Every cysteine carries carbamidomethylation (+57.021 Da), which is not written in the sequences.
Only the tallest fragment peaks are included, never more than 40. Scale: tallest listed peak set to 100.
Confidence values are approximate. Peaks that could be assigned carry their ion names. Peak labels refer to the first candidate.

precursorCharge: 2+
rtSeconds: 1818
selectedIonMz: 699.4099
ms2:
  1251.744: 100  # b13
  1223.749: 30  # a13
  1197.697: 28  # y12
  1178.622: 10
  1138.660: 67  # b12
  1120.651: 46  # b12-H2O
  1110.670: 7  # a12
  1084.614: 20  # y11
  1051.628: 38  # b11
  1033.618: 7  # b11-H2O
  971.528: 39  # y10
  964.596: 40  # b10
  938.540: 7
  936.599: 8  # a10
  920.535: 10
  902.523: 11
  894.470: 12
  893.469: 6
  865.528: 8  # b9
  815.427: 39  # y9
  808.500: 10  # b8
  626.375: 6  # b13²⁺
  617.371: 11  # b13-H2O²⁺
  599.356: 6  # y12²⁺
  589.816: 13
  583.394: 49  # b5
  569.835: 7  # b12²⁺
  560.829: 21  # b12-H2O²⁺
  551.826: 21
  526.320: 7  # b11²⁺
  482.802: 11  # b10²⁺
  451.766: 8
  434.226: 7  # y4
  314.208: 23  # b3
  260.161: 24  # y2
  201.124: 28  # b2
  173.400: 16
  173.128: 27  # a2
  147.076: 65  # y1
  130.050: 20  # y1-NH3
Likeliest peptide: SILIRPGAGVSSIQ [99%]
Mass error: +1.0 ppm
Bond coverage: 10 of 13
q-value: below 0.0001
Protein: Bacterial membrane protein YfhO (FEAC_03120, A0A0D8FXK0)
Taxon: Ferrimicrobium acidiphilum
Observed mass: 1396.805 Da
Specificity: one end was not made by the enzyme

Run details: Sample origin: Ferrimicrobium acidiphilum DSM 19497. Recorded for this sample: run type: fraction series; strain: DSM 19497; material: cells; fraction: basic reverse phase fraction 11. Digestion: trypsin. The measurements used Orbitrap Fusion as the mass spectrometer and HCD for fragmentation.